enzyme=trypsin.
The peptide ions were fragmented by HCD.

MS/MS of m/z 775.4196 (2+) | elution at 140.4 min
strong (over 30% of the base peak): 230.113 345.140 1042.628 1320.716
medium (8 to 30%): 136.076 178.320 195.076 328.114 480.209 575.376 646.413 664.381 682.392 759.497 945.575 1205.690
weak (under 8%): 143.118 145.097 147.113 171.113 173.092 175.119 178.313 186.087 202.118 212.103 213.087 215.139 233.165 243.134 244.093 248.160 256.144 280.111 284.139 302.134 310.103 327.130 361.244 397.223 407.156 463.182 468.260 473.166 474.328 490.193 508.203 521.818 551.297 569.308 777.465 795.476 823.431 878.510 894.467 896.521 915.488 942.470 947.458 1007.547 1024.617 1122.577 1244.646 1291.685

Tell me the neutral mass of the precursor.
A neutral mass of 1548.825 Da follows from (m/z − 1.00728) × 2.

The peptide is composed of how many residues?
13 residues in total.

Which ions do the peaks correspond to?
136.076 = immonium Y | 145.097 = int. AT-CO | 147.113 = y1 | 173.092 = int. AT | 202.118 = a2 | 212.103 = b2-H2O | 213.087 = b2-NH3 | 215.139 = int. TL | 230.113 = b2 | 244.093 = int. QD | 248.160 = y2 | 256.144 = int. PW-CO | 284.139 = int. PW | 327.130 = b3-H2O | 328.114 = b3-NH3 | 345.140 = b3 | 361.244 = y3 | 397.223 = int. PWL | 407.156 = int. QDY | 468.260 = int. PWLA | 474.328 = y4 | 480.209 = a4 | 490.193 = b4-H2O | 508.203 = b4 | 521.818 = y9^2 | 569.308 = int. PWLAT | 575.376 = y5 | 646.413 = y6 | 682.392 = int. PWLATL | 759.497 = y7 | 945.575 = y8 | 1024.617 = y9-H2O | 1042.628 = y9 | 1205.690 = y10 | 1320.716 = y11

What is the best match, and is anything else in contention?
TQDYPWLATLLTK, confident

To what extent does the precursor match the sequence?
m/z (calc) = 775.4167; error = +3.8 ppm.

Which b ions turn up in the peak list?
b2, b3 and b4.

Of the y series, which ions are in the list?
y1, y2, y3, y4, y5, y6, y7, y8, y9, y10 and y11.